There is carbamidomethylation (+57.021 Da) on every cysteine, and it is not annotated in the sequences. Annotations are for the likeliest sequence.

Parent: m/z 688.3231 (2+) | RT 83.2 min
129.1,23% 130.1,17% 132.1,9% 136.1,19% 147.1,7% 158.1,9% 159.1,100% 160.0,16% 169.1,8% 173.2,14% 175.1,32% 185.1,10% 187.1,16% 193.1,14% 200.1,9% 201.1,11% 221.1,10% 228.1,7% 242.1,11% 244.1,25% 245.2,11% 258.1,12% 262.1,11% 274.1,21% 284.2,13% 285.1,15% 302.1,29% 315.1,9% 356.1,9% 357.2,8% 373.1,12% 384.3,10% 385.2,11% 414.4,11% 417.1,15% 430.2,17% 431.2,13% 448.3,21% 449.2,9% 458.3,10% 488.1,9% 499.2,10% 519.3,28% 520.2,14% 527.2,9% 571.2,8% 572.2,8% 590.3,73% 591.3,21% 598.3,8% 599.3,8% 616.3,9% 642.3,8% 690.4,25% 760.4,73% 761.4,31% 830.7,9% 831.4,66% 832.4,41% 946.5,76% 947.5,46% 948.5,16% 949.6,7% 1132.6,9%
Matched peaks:
immonium W: 159.1
y9: 946.5
y7: 760.4
y5: 590.3
y8: 831.4
y9 13C: 947.5
y8 13C: 832.4
y1: 175.1
y7 13C: 761.4
y4: 519.3
b3: 244.1
b2: 129.1
y5 13C: 591.3
y3: 448.3
b4: 430.2
y2: 262.1
b6: 616.3
y1-NH3: 158.1
y10: 1132.6
b5-H2O: 527.2
b6-NH3: 599.3
y5-H2O: 572.2
b6-H2O: 598.3
Best hit: GADWDAAVAAWSR
P(correct): 99%
Mods: none
Molecular formula: C61H86N18O19
Precursor mass error: -0.0 ppm
Cleavages seen: 10 of 12
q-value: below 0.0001
From protein: 3-isopropylmalate dehydratase large subunit (leuC, A0QUY9)
Order not shown by the fragments: G1-A2, A7-V8

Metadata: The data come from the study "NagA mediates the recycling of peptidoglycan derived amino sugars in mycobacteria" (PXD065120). The material is from Mycolicibacterium smegmatis. The proteins underwent trypsin digestion. Acquisition was done on Orbitrap Fusion. MS2 resolution: low (0.5 m/z tolerance).